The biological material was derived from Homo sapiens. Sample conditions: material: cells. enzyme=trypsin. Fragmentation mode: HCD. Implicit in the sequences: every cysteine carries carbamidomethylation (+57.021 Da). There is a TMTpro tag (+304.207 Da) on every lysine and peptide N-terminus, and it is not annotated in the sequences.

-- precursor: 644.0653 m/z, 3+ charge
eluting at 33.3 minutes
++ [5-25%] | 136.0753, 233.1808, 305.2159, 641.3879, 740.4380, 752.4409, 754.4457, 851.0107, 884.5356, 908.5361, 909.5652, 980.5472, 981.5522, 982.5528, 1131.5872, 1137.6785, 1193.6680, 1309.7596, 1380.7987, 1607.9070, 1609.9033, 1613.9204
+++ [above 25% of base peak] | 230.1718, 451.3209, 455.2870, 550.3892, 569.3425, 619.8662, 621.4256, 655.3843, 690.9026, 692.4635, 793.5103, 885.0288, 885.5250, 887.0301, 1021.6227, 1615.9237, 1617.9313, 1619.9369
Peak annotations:
m/z 305.2159: whole tag
m/z 451.3209: y1
m/z 455.2870: b3++
m/z 550.3892: y2
m/z 569.3425: b5++
m/z 619.8662: b6++
m/z 621.4256: y3
m/z 655.3843: b7++
m/z 690.9026: b8++
m/z 692.4635: y4
m/z 740.4380: b9++
m/z 793.5103: y5
m/z 908.5361: y6
m/z 909.5652: b3
m/z 1021.6227: y7
m/z 1137.6785: b5
m/z 1193.6680: y9
m/z 1309.7596: b7
m/z 1380.7987: b8
First choice: KGDLDTAAVK (99%)
PTMs: only the fixed ones
Elemental formula: C67[13C]21H151N15[15N]6O25
Monoisotopic mass: 1929.1717 Da
Matched intensity: 58%
Backbone bonds with an ion: 8 of 9
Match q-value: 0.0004
Protein: DNA topoisomerase 2-beta (TOP2B, Q02880)
Taxon: Homo sapiens
Observed mass: 1929.174 Da
Order taken from the database: G2-D3